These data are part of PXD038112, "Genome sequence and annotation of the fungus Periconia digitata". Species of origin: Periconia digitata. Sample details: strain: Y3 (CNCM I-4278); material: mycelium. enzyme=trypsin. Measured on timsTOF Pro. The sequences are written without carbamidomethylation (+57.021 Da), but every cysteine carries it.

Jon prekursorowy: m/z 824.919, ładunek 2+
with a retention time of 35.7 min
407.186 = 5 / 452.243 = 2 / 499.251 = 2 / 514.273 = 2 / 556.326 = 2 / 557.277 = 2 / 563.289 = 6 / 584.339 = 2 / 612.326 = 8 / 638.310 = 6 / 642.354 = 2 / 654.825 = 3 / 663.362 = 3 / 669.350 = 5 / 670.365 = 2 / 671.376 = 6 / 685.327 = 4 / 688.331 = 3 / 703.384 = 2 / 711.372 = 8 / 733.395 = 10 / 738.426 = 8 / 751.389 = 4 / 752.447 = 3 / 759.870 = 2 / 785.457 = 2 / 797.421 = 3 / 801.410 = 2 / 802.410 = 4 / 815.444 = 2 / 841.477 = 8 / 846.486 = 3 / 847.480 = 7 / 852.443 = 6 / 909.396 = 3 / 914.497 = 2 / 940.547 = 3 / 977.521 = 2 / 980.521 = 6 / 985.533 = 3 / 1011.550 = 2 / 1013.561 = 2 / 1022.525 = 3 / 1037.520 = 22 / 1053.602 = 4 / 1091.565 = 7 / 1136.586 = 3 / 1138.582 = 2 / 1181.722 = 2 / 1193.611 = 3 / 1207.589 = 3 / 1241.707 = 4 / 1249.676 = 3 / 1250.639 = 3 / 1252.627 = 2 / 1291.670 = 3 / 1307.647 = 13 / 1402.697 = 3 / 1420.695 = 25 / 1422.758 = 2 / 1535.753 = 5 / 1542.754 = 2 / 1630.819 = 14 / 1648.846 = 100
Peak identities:
* 638.310 = y5
* 751.389 = y6
* 852.443 = y7
* 980.521 = y8
* 1037.520 = y9
* 1136.586 = y10
* 1193.611 = y11
* 1250.639 = y12
* 1307.647 = y13
* 1535.753 = y15
* 612.326 = b7
* 669.350 = b8
* 797.421 = b9
* 1011.550 = b11
* 733.395 = y6-H2O
* 1402.697 = y14-H2O
* 759.870 = y15-NH3^2+
* 584.339 = a7
* 1648.846 = precursor
Sequence: IDLGGGVGQTLQDFTK (confidence 0.99)
Mods: none | Chemical formula: C72H117N19O25 | Calculated monoisotopic mass: 1647.8468 Da | Cleavages seen: 10 of 15 | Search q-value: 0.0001 | Termini: one end was not made by the enzyme | Stretches of unproven order: D2-L3, Q12-K16